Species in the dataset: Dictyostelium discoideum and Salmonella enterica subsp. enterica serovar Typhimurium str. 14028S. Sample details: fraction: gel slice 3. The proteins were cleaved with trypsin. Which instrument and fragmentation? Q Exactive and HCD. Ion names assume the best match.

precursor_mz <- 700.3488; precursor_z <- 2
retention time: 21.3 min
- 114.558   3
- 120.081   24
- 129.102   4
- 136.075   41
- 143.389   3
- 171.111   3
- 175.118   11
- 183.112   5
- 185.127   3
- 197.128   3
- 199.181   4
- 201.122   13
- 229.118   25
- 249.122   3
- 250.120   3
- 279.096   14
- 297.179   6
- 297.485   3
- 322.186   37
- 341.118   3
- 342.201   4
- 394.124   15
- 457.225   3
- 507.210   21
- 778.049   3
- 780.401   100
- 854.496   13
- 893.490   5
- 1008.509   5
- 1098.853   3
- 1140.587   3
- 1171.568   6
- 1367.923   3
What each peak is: 175.12 = y1; 322.19 = y2; 780.40 = y6; 893.49 = y7; 1008.51 = y8; 1171.57 = y9; 229.12 = b2; 507.21 = b4; 201.12 = a2; 197.13 = internal PV; 279.10 = internal DY; 394.12 = internal DYD; 120.08 = F immonium; 136.08 = Y immonium
Putative peptide: LDYDIPVFDFR
Chance of being right: 99%
Mods: none | Elemental formula: C67H94N14O19 | Precursor error: +0.8 ppm | Matched intensity: 81% | Source protein: Sphingosine-1-phosphate lyase (sglA, Q54RV9) | Protein positions: 301-311 | Measured neutral mass: 1398.683 Da | Order not fixed by the main ion series: L1-D2, P6-D9